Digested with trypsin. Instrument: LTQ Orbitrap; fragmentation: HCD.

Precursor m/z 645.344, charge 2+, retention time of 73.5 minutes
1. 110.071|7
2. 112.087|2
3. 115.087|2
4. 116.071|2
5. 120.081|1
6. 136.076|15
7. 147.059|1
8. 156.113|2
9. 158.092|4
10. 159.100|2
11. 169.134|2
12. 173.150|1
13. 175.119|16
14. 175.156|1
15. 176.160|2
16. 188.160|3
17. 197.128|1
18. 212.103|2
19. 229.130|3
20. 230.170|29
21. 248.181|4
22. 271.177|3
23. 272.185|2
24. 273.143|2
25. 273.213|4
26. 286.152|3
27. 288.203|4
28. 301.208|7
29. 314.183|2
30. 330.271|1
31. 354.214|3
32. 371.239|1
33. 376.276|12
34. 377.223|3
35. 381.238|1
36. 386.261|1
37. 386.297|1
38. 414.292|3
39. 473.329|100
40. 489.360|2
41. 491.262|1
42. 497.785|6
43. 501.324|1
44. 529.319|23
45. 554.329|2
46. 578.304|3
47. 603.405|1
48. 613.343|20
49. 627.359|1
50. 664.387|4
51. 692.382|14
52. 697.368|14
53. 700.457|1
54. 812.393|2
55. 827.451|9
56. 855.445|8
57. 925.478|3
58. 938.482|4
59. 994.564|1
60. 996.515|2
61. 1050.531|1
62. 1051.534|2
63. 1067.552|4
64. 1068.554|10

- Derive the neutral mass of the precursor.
  Applying (m/z − 1.00728) × 2 yields 1288.673 Da.

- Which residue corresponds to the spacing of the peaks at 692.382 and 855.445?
  Peak-to-peak difference 163.063; matches tyrosine (Y), residue mass 163.063.

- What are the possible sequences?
  [+229.1629]-ALDYYM[+15.9949]LR 99%

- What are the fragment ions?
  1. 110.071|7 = ?
2. 112.087|2 = imm R-NH3
3. 115.087|2 = ?
4. 116.071|2 = ?
5. 120.081|1 = ?
6. 136.076|15 = imm Y
7. 147.059|1 = ?
8. 156.113|2 = ?
9. 158.092|4 = y1-NH3
10. 159.100|2 = ?
11. 169.134|2 = ?
12. 173.150|1 = ?
13. 175.119|16 = y1
14. 175.156|1 = ?
15. 176.160|2 = ?
16. 188.160|3 = ?
17. 197.128|1 = ?
18. 212.103|2 = ?
19. 229.130|3 = ?
20. 230.170|29 = tag ion
21. 248.181|4 = ?
22. 271.177|3 = y2-NH3
23. 272.185|2 = ?
24. 273.143|2 = ?
25. 273.213|4 = a1
26. 286.152|3 = ?
27. 288.203|4 = y2
28. 301.208|7 = b1
29. 314.183|2 = ?
30. 330.271|1 = ?
31. 354.214|3 = ?
32. 371.239|1 = y3-CH4SO
33. 376.276|12 = ?
34. 377.223|3 = ?
35. 381.238|1 = ?
36. 386.261|1 = ?
37. 386.297|1 = a2
38. 414.292|3 = b2
39. 473.329|100 = ?
40. 489.360|2 = ?
41. 491.262|1 = ?
42. 497.785|6 = ?
43. 501.324|1 = a3
44. 529.319|23 = b3
45. 554.329|2 = ?
46. 578.304|3 = ?
47. 603.405|1 = ?
48. 613.343|20 = precursor-CH4SO^2+
49. 627.359|1 = ?
50. 664.387|4 = a4
51. 692.382|14 = b4
52. 697.368|14 = y5-CH4SO
53. 700.457|1 = ?
54. 812.393|2 = y6-CH4SO
55. 827.451|9 = a5
56. 855.445|8 = b5
57. 925.478|3 = y7-CH4SO
58. 938.482|4 = b6-CH4SO
59. 994.564|1 = ?
60. 996.515|2 = ?
61. 1050.531|1 = ?
62. 1051.534|2 = ?
63. 1067.552|4 = ?
64. 1068.554|10 = ?

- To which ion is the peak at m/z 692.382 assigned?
  The ion at m/z 692.382 is b4, corresponding to the first 4 residues (ALDY), charge 1+.